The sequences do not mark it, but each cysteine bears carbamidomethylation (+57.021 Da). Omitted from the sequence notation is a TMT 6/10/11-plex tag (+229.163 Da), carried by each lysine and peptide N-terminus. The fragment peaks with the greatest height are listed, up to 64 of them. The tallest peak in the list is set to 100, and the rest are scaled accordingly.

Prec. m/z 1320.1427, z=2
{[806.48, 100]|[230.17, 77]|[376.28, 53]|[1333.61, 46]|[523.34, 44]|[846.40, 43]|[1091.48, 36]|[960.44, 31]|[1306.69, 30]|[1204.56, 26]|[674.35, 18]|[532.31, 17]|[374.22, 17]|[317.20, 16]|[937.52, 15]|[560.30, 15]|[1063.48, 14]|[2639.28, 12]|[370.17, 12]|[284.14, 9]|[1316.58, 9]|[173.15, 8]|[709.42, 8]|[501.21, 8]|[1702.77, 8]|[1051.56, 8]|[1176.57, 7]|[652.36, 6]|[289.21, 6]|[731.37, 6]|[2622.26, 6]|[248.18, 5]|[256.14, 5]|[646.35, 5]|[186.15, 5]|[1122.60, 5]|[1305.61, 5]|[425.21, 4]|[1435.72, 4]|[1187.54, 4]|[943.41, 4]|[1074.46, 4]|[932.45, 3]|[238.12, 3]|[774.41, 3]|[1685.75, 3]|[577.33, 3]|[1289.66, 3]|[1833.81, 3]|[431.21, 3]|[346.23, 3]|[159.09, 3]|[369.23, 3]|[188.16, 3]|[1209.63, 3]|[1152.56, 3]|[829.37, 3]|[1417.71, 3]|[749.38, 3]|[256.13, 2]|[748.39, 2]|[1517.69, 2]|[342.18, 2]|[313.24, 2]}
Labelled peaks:
159.09: imm. W
230.17: whole tag
238.12: internal PSA-H2O
256.13: internal PSA
256.14: internal PW-CO
284.14: internal PW
289.21: a1
317.20: b1
346.23: a2
370.17: internal PSAN
374.22: b2
376.28: y1
431.21: internal PWF
501.21: internal PSANM
523.34: y2
532.31: a3
560.30: b3
646.35: a4
674.35: b4
709.42: y3
731.37: b5
806.48: y4
829.37: b6-NH3
846.40: b6
932.45: a7
937.52: y5
943.41: b7-NH3
960.44: b7
1051.56: y6
1063.48: a8
1074.46: b8-NH3
1091.48: b8
1122.60: y7
1176.57: a9
1187.54: b9-NH3
1204.56: b9
1209.63: y8
1289.66: y9-NH3
1305.61: a10
1306.69: y9
1316.58: b10-NH3
1333.61: b10
1417.71: y10-H2O
1435.72: y10
1517.69: b12
1685.75: b14-NH3
1702.77: b14
1833.81: b15
2639.28: p
Sequences that fit:
1. SGWNGDNMLEPSANMPWFK | confident
Modified residues: only the fixed ones
Molecular formula: C113[13C]8H177N27[15N]2O33S2
Calculated monoisotopic mass: 2638.2714 Da
Explained intensity: 93%
Backbone bonds with an ion: 18 of 18
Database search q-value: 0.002
Observed mass: 2638.271 Da
Cleavage: one end was not made by the enzyme
Residues the ladder does not order: none

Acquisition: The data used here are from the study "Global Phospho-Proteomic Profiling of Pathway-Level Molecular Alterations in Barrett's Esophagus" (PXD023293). Derived from Homo sapiens. Recorded for this sample: material: esophageal biopsy; multiplexed: Barrett's esophagus, paired adjacent normal and non-Barrett's control biopsies. Protease: trypsin. Acquired on Q Exactive HF-X. Where isotope peaks gave a fragment's charge, it was converted to its singly charged m/z.